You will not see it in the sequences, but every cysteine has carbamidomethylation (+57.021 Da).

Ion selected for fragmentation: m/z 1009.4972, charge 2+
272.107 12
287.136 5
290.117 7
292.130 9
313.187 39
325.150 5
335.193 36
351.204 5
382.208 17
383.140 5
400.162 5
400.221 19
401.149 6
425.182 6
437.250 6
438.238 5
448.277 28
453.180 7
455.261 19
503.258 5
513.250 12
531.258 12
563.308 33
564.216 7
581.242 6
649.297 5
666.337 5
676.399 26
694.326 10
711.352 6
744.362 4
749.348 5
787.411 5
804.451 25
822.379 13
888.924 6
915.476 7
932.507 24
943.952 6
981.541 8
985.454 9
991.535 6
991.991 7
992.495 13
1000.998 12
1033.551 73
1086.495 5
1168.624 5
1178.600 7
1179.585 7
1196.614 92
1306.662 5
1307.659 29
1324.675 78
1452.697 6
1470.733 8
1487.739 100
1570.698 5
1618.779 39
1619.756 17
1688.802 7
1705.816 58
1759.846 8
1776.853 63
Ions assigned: 335.19 y3; 448.28 y4; 563.31 y5; 676.40 y6; 804.45 y7; 932.51 y8; 1033.55 y9; 1196.61 y10; 1324.68 y11; 1487.74 y12; 744.36 y12 2+; 1618.78 y13; 1705.82 y14; 1776.85 y15; 888.92 y15 2+; 313.19 b3; 400.22 b4; 531.26 b5; 694.33 b6; 822.38 b7; 985.45 b8; 1086.50 b9; 1570.70 b13; 787.41 y7-NH3; 915.48 y8-NH3; 1178.60 y10-H2O; 1179.59 y10-NH3; 1306.66 y11-H2O; 1307.66 y11-NH3; 1470.73 y12-NH3; 1688.80 y14-NH3; 1759.85 y15-NH3; 943.95 y16-H2O 2+; 382.21 b4-H2O; 513.25 b5-H2O; 1001.00 p-NH3 2+; 272.11 internal ASM-H2O; 287.14 internal QAS; 290.12 internal ASM; 292.13 internal YQ; 453.18 internal ASMY
Top hit: LQASMYQYTQQLDLTSK
Conf.: 99%
Other contenders: n/a
PTMs: none
Elemental formula: C88H140N22O30S
Bonds covered: 13 of 16
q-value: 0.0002
Protein: Type III secretion apparatus protein, YscI/HrpB family (MXAN_2438, Q1D9L5)
Location: 105-121
Taxon: Myxococcus xanthus
Cleavage: one end was not made by the enzyme

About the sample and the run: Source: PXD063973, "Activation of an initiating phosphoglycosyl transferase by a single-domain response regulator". Sample source (organism): Myxococcus xanthus DK 1622. Conditions of this sample: strain: DK1622 background; material: cells. The protein sample was treated with trypsin for digestion. Peptides were fragmented with HCD and the spectra were recorded on Orbitrap Exploris 480.